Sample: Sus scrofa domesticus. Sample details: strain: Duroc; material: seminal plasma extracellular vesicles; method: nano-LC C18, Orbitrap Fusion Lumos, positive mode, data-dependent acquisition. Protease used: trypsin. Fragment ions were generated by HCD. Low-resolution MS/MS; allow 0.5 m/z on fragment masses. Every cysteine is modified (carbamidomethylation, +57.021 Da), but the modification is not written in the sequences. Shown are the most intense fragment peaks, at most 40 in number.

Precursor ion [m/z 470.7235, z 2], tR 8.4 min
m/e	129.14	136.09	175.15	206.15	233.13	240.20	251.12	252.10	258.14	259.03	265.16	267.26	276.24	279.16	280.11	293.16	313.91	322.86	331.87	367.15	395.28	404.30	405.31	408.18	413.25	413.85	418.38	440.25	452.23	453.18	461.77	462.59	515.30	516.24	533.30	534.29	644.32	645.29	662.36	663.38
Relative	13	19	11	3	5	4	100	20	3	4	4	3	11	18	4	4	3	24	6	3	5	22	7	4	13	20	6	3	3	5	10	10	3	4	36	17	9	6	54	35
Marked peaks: 175.15 (y1 +R), 276.24 (y2 +T), 404.30 (y3 +K), 533.30 (y4 +E), 267.26 (y4++), 662.36 (y5 +E), 331.87 (y5++), 413.25 (y6++ +Y), 279.16 (b2 +DY), 408.18 (b3 +E), 515.30 (y4-H2O), 516.24 (y4-NH3), 644.32 (y5-H2O), 322.86 (y5-H2O++), 251.12 (a2), 461.77 (precursor-H2O++), 136.09 (imm. Y), 405.31 (y3 isotope), 534.29 (y4 isotope)
Rank 1: DYEEKTR
How sure: near certain, 99%
Modifications: none; Backbone bonds with an ion: 6 of 6; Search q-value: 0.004; Observed mass: 939.432 Da; Peptide ends: one end was not made by the enzyme